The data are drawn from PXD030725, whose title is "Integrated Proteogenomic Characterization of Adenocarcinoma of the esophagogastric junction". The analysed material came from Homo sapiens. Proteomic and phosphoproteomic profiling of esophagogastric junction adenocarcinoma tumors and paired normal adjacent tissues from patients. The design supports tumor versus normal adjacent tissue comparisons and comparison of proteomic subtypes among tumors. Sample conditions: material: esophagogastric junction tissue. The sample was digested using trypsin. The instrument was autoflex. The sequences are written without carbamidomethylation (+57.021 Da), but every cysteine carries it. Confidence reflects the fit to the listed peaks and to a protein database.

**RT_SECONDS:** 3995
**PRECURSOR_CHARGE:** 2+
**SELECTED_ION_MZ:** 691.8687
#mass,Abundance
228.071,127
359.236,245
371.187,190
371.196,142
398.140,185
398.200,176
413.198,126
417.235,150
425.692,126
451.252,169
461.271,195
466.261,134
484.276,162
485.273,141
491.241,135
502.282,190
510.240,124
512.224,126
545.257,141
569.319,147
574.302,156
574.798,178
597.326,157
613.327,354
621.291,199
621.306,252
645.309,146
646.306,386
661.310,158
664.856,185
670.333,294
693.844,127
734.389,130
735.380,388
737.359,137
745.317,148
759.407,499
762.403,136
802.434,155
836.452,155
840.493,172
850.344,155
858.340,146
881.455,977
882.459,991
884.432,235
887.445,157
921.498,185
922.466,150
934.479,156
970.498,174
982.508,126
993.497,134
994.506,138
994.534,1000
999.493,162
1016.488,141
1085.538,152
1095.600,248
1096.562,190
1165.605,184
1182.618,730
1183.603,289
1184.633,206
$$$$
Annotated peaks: 371.20 = b4-H2O, 461.27 = y5, 484.28 = b5-H2O, 502.28 = b5, 621.31 = y6, 734.39 = y7, 881.46 = y8, 882.46 = y8+i, 922.47 = b8, 994.53 = y9, 1095.60 = y10, 1165.61 = y11-NH3, 1182.62 = y11
ID: SISTLFLCGGLSK (very high)
Mods: only the fixed ones
Calculated monoisotopic mass: 1381.7275 Da
Error: -3.4 ppm
Matched intensity: 36%
Bond coverage: 7 of 12
Source protein: FGGY carbohydrate kinase domain-containing protein (FGGY, Q96C11)
Taxon: Homo sapiens
Cleavage: one end was not made by the enzyme
Residues whose order the peaks leave open: S1-I2, G9-K13